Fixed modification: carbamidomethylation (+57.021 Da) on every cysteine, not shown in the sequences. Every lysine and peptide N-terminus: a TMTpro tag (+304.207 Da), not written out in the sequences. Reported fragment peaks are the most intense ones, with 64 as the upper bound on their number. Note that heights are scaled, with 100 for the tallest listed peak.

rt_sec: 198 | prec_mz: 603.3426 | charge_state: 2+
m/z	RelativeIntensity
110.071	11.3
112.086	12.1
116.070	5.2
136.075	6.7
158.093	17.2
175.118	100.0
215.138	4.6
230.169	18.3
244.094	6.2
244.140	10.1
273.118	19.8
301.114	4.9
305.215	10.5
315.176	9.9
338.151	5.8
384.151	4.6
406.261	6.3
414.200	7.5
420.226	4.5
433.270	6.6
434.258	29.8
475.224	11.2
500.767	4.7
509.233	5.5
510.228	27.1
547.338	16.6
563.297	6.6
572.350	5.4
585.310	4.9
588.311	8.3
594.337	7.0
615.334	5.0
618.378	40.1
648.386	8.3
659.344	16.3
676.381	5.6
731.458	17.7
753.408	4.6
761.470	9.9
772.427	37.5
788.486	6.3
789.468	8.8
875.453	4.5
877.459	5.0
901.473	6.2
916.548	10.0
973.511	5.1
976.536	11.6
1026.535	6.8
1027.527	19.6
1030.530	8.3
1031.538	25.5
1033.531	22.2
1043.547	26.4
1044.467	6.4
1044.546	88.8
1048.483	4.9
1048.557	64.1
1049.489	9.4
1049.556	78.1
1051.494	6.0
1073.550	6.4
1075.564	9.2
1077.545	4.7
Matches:
1) ELALGQDR | 99%
Modifications: only the fixed ones; Calculated monoisotopic mass: 1204.6736 Da; Mass error: -2.5 ppm; Intensity explained: 38%; Cleavages seen: 7 of 7; Observed mass: 1204.671 Da
Annotation: 175.118 y1 | 475.224 y4 | 588.311 y5 | 659.344 y6 | 772.427 y7 | 434.258 b1 | 547.338 b2 | 618.378 b3 | 731.458 b4 | 788.486 b5 | 916.548 b6 | 158.093 y1-NH3 | 273.118 y2-NH3 | 406.261 a1 | 594.337 parent-H2O^2 | 301.114 GQD internal | 414.200 LGQD internal | 112.086 immonium R-NH3 | 305.215 cleaved tag

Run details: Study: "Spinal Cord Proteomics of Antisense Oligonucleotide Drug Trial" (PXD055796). Sample: Homo sapiens. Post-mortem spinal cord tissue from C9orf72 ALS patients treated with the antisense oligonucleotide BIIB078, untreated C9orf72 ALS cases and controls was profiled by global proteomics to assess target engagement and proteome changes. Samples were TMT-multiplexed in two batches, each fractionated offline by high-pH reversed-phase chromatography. The sample: run type: fraction series; material: spinal cord tissue; extract: high-pH reversed-phase peptide fraction; fraction: 56. Proteolysis: trypsin. Measured on Orbitrap Astral (HCD).